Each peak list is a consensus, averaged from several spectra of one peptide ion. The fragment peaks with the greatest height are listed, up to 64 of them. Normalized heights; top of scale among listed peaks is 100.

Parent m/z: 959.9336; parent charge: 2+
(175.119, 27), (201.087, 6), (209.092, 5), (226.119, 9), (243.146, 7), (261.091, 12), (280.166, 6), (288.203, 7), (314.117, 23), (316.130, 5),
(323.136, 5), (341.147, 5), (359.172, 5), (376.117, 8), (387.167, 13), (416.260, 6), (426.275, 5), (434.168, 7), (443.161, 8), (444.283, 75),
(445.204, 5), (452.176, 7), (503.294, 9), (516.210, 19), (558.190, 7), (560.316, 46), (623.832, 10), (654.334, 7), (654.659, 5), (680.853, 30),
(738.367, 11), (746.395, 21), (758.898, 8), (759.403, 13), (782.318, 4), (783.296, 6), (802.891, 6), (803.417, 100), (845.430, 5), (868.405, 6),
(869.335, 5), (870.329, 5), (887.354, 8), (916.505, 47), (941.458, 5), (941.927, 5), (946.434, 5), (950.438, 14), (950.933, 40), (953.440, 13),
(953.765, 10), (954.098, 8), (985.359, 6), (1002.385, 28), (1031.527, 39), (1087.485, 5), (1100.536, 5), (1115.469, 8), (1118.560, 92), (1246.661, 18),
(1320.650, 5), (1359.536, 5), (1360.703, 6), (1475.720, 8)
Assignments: 175.119 (y1), 288.203 (y2), 416.260 (y3), 503.294 (y4), 560.316 (y5), 746.395 (y6), 803.417 (y7), 916.505 (y8), 1031.527 (y9), 1118.560 (y10), 1246.661 (y11), 623.832 (y11++), 314.117 (b3), 443.161 (b4), 558.190 (b5), 783.296 (b7-H2O), 870.329 (b8-H2O), 985.359 (b9-H2O), 950.933 (parent-H2O++), 261.091 (int(ME)), 376.117 (int(MED))
Top hit: Q(-17.03)AMEDN(+0.98)KSDIGWGSQIR (99%)
Formula: C80H123N23O30S | Monoisotopic mass: 1917.8527 Da | Share of listed intensity explained: 56% | Cleavages seen: 14 of 16 | Taxon: Escherichia coli

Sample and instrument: The biological source of the sample is Escherichia coli. Fragmentation = HCD.